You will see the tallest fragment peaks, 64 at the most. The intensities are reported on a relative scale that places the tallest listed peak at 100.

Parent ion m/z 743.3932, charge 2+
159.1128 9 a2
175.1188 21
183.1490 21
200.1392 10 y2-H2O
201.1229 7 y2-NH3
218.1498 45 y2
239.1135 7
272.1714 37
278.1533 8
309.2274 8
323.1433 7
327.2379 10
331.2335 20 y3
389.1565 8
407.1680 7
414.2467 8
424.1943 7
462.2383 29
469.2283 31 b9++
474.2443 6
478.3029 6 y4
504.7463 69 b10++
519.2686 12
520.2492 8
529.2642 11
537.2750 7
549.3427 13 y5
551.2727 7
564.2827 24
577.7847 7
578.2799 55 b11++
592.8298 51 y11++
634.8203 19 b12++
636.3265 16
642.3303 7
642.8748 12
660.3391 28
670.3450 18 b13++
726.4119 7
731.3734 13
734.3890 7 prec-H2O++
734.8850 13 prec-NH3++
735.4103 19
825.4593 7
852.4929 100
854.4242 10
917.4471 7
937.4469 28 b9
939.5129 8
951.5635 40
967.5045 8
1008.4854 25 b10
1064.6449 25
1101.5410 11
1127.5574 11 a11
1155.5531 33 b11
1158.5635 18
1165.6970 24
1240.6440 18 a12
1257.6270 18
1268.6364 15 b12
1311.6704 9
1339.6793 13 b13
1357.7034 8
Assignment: SVDHRGGLDAFLAK 0.90
Share of listed intensity explained: 44% | Protein match: Large ribosomal subunit protein bL28 (rpmB, Q5LUS9) | Measured neutral mass: 1484.772 Da | Order not shown by the fragments: S1-D3, H4-D9
Probably co-isolated: KVVGPSWAPTPSMK (2+, m/z 742.90): 278.1533 is y2 | 327.2379 is b3 | 462.2383 is y4 | 660.3391 is y6 | 731.3734 is y7 | 825.4593 is b8 | 1101.5410 is y10 | 1158.5635 is y11 | 1257.6270 is y12

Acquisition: Organisms in this study: Alteromonas macleodii and Ruegeria pomeroyi DSS-3. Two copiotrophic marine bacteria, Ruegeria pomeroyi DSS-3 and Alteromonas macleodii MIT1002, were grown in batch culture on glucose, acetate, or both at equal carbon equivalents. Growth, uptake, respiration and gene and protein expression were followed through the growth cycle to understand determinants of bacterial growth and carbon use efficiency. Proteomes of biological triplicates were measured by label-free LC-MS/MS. Experimental condition: strain: DSS-3; material: cells; medium: glucose + acetate. Proteins were digested with trypsin. MS instrument: Orbitrap Fusion.